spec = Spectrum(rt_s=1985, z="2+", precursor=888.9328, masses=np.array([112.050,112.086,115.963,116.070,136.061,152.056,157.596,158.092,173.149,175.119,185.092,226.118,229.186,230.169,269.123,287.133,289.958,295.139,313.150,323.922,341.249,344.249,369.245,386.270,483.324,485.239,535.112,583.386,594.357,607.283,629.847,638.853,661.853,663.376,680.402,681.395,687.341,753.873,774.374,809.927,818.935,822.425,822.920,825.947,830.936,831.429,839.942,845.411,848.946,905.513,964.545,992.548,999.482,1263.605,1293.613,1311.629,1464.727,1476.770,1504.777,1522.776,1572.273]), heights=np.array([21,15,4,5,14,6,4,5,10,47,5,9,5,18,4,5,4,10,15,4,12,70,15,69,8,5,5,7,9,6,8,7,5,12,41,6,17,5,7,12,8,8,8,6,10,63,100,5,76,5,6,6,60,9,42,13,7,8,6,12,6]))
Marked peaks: 175.119: y1, 687.341: y6, 774.374: y7, 845.411: y8, 999.482: y10, 386.270: b1, 483.324: b2, 158.092: y1-NH3, 287.133: y2-NH3, 1293.613: y13-H3PO4, 594.357: b3-NH3, 680.402: b4-H3PO4, 905.513: b7-H3PO4, 992.548: b8-H3PO4, 1504.777: b13-H3PO4, 583.386: a3, 839.942: precursor-H3PO4++, 185.092: SP internal, 226.118: PQ internal, 295.139: PSQ-H2O internal, 313.150: PSQ internal, 112.086: immonium R-NH3, 230.169: whole tag
Suggested sequence: [TMT6plex]-RPQS[Phospho]PGASPSQAER
Estimated probability: 99%
Chemical formula: C67[13C]4H119N23[15N]O27P | Theoretical neutral mass: 1775.8519 Da | Precursor error: -0.5 ppm | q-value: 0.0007 | Protein match: Msx2-interacting protein (SPEN, Q96T58) | Residues: 733-746 | Taxon: Homo sapiens

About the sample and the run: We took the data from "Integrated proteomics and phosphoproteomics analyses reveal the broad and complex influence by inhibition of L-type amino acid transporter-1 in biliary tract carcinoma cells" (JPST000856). Species of origin: Homo sapiens. The sample: strain: HuCCT1; material: biliary tract cancer cells; extract: IMAC phosphopeptide enrichment. The enzyme used for digestion was trypsin. Acquired on Q Exactive.